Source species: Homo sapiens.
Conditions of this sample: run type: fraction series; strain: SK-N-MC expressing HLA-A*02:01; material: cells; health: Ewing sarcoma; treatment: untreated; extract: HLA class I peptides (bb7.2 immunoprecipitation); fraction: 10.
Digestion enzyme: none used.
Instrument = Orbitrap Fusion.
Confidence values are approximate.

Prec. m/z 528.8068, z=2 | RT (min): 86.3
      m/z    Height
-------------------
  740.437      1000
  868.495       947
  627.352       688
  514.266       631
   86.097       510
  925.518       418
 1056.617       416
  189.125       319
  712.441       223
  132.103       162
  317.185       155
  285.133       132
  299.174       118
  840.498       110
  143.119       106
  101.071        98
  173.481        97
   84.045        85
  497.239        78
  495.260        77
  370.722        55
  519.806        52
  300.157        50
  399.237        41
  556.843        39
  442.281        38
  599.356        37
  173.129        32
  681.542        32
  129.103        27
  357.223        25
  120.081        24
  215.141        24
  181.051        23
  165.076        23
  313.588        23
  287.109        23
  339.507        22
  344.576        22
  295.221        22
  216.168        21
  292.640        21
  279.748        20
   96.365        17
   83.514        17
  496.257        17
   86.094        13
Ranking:
1) RLEDLIQGL (firm)
Modified residues: none
Monoisotopic mass: 1055.5975 Da
Backbone bonds with an ion: 6 of 8
Precursor neutral mass: 1055.599 Da
Residues the ladder does not order: R1-E3
Fragment annotation: 132.10 = y1 +L | 189.13 = y2 +G | 317.19 = y3 +Q | 399.24 = b3 +RLE | 514.27 = b4 +D | 627.35 = b5 +L | 740.44 = b6 +I | 370.72 = b6++ | 868.50 = b7 +Q | 925.52 = b8 +G | 299.17 = y3-H2O | 300.16 = y3-NH3 | 496.26 = b4-H2O | 497.24 = b4-NH3 | 599.36 = a5 | 712.44 = a6 | 840.50 = a7 | 519.81 = precursor-H2O++ | 1056.62 = precursor | 84.05 = Imm-E-H2O | 86.10 = Imm-L/I | 101.07 = Imm-Q